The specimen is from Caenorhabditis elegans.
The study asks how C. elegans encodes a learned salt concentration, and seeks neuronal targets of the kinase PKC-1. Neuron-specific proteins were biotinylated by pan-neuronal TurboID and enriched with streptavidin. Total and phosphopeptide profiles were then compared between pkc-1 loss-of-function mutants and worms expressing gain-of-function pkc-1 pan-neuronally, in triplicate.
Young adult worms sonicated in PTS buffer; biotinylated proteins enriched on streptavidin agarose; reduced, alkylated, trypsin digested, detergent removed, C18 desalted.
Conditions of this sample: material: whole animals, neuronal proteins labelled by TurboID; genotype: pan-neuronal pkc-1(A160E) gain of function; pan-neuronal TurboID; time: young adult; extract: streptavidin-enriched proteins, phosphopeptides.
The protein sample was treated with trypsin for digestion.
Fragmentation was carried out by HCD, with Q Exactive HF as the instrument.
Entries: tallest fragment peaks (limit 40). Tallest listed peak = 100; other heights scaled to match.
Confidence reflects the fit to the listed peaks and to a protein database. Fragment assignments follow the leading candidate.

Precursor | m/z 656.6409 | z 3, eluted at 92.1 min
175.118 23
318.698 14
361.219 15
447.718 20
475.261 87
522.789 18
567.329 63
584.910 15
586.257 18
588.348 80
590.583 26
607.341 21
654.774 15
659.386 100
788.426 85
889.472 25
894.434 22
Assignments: y1 175.118 | y3 361.219 | y4 475.261 | y5 588.348 | y6 659.386 | y7 788.426 | y8 889.472 | b5-H3PO4 567.329 | b8-H3PO4 894.434 | b8-H3PO4++ 447.718
Interpretation: LRDLS[Phospho]PDDSTEALNSVR [0.99]
Chemical formula: C77H131N24O34P
Theoretical neutral mass: 1966.8997 Da
Share of listed intensity explained: 80%